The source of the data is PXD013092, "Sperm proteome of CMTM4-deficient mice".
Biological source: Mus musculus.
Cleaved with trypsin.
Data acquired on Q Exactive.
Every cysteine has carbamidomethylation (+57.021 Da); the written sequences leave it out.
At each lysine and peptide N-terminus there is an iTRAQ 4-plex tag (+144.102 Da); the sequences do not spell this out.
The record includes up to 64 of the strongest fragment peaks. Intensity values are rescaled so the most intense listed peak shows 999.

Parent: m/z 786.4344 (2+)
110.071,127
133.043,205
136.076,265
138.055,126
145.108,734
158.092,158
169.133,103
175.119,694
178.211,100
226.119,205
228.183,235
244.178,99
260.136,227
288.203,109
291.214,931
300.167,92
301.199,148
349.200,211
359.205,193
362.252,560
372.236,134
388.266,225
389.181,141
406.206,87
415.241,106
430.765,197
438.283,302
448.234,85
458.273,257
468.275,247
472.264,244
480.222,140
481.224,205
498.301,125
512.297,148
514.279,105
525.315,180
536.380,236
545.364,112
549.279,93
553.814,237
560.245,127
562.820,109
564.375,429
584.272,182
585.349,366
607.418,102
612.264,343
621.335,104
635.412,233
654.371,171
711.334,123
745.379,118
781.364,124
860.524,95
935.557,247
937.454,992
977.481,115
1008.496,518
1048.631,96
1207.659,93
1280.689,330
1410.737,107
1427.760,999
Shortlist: {"FKAPQYTMAAR": "99%"}
Mods: only the fixed ones
Error: +0.6 ppm
Cleavages seen: 7 of 10
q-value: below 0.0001
Protein: Ciliary microtubule associated protein 1A (Cimap1a, Q920N1)
Location: 195-205
Order not fixed by the main ion series: P4-Q5, M8-A10
Interpreted peaks:
136.076	Y immonium
145.108	intact tag
158.092	y1-NH3+
175.119	y1+
300.167	y3-NH3+
389.181	PQY internal
430.765	b5++
448.234	y4+
512.297	b6++
536.380	a2+
549.279	y5+
553.814	b7-H2O++
562.820	b7++
564.375	b2+
607.418	a3+
635.412	b3+
860.524	b5+
937.454	y8+
1008.496	y9+
1280.689	y10+